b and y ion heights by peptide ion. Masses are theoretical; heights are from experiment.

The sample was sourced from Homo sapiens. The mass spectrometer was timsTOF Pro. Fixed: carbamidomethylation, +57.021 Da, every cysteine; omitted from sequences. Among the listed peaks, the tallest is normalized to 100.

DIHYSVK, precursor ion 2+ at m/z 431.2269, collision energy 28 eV
529.24[100.0] [b4],
366.18[56.1] [b3],
496.28[42.3] [y4],
616.27[40.3] [b5],
746.42[39.1] [y6],
333.21[35.1] [y3],
633.34[24.6] [y5]

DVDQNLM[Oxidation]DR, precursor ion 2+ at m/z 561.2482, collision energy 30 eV
550.27[100.0] [y4],
664.31[93.3] [y5],
907.39[44.0] [y7],
330.13[42.7] [b3],
792.37[41.3] [y6]

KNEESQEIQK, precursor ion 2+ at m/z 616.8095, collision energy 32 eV
275.17[100.0] [y2],
845.36[47.4] [b7],
732.39[46.0] [y6],
958.45[45.5] [b8],
861.43[43.2] [y7],
517.30[41.8] [y4],
1086.51[37.1] [b9],
1104.52[29.1] [y9],
716.32[28.6] [b6],
990.47[24.4] [y8],
588.26[14.6] [b5]

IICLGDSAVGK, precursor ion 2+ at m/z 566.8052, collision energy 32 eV
633.32[100.0] [y7],
387.21[94.2] [b3],
1019.52[90.4] [y10],
906.43[82.7] [y9],
746.40[77.9] [y8],
461.27[76.9] [y5],
576.30[60.6] [y6]

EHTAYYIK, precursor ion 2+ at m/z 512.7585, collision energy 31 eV
758.41[100.0] [y6],
657.36[70.8] [y5],
765.32[42.9] [b6],
439.19[40.5] [b4],
602.26[37.1] [b5],
260.20[32.7] [y2],
267.11[32.5] [b2],
368.16[24.8] [b3],
423.26[23.1] [y3],
895.47[16.3] [y7],
586.32[14.6] [y4],
878.40[8.6] [b7]

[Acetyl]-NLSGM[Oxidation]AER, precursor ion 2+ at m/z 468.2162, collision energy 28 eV
561.23[100.0] [b5],
304.16[79.4] [y2],
779.37[77.4] [y7],
357.18[74.7] [b3],
522.23[62.3] [y4],
579.26[61.6] [y5]

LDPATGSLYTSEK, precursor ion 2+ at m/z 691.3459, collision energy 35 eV
884.44[100.0] [y8],
985.48[90.4] [y9],
1153.57[89.4] [y11],
464.24[80.9] [y4],
1268.60[67.0] [y12],
627.30[57.5] [y5],
740.38[57.5] [y6],
1056.52[48.9] [y10]

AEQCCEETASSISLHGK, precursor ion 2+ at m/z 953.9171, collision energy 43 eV
541.31[100.0] [y5],
341.19[88.5] [y3],
329.15[78.7] [b3],
489.18[69.7] [b4],
454.28[68.8] [y4],
828.46[68.8] [y8],
899.49[67.2] [y9],
654.39[63.1] [y6],
1000.54[59.8] [y10],
1418.66[59.0] [y13],
1008.34[57.4] [b8],
778.25[48.4] [b6],
907.29[48.4] [b7],
1129.58[45.9] [y11],
649.21[16.4] [b5]

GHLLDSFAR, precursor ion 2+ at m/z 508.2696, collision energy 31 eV
821.45[100.0] [y7],
708.37[91.0] [y6],
595.28[80.9] [y5],
480.26[41.6] [y4],
308.17[30.1] [b3],
623.31[20.7] [b6],
421.26[15.3] [b4],
536.28[15.1] [b5],
393.22[2.1] [y3]

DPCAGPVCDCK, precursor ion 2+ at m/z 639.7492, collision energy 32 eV
501.18[100.0] [b5],
972.35[100.0] [b9],
444.15[98.1] [b4],
582.20[90.4] [y4],
373.12[89.4] [b3],
1066.41[79.8] [y9],
835.34[68.3] [y7],
681.27[60.6] [y5],
906.38[57.7] [y8],
857.33[55.8] [b8],
422.17[35.6] [y3],
778.32[27.9] [y6]